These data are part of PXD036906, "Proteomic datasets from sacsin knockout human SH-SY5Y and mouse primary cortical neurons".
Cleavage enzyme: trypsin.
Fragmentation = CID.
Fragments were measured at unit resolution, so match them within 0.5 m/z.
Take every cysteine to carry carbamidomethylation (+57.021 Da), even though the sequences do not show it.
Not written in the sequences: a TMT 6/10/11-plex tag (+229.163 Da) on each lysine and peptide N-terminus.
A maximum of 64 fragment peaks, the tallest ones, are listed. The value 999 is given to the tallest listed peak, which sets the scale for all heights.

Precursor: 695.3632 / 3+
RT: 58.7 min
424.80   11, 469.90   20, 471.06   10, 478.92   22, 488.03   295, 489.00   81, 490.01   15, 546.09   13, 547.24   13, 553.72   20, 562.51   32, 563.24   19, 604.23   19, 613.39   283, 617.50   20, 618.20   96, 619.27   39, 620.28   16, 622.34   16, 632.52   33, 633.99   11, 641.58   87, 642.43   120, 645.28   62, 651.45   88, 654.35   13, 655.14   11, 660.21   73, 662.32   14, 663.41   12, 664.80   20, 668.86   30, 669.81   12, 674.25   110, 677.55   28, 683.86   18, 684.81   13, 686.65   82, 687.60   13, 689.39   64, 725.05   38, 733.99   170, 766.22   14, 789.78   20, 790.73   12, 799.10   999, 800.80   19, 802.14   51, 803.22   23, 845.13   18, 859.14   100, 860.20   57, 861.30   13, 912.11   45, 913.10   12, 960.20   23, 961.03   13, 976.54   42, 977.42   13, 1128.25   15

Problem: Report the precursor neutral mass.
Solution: Result 2083.068 Da; calc: (m/z − 1.00728) × 3.

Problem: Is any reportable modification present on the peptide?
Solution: Yes, the peptide bears oxidation on M1.

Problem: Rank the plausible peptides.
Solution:
- M(+15.99)LQPSGPPADKPEEN (prob. 0.99)

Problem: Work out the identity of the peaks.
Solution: 799.10 is b11(2+), 488.03 is y4, 613.39 is y9(2+), 733.99 is y12(2+), 859.14 is b6, 618.20 is b3, 641.58 is y10(2+), 489.00 is y4 M+1, 689.39 is prec-H2O(3+), 860.20 is b6 M+1, 802.14 is b5, 912.11 is b13(2+), 976.54 is b14(2+), 619.27 is b3 M+1, 803.22 is b5 M+1, 960.20 is y6, 478.92 is b7(2+), 961.03 is y6 M+1